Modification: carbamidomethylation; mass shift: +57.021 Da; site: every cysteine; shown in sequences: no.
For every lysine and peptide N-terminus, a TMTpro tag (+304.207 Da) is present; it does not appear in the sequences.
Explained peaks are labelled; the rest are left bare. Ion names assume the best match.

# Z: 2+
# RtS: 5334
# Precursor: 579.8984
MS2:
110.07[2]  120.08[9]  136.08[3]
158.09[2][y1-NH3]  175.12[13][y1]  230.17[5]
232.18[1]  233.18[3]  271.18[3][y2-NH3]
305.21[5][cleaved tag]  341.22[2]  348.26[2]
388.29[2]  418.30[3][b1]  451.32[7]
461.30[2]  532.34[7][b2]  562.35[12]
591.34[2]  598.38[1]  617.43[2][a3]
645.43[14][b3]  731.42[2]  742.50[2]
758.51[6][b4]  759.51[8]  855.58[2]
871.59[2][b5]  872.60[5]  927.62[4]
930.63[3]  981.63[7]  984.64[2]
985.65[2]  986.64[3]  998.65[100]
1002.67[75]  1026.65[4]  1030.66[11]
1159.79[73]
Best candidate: LNLLLLR
Chance of being right: 0.85
Runners-up: LNLILLR (0.05)
Modifications: only the fixed ones; Molecular formula: C48[13C]7H100N12[15N]2O12; Theoretical neutral mass: 1157.7821 Da; Error: +0.2 ppm; Share of listed intensity explained: 14%; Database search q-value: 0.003; Order taken from the database: none

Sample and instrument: The sample was obtained from Rattus norvegicus. Conditions of this sample: material: hippocampus; time: aged (70 weeks old at start); tmt mix: ethanol gavage and water gavage rats; fraction: 6. Enzyme used for proteolysis: trypsin. MS/MS acquired on Q Exactive HF.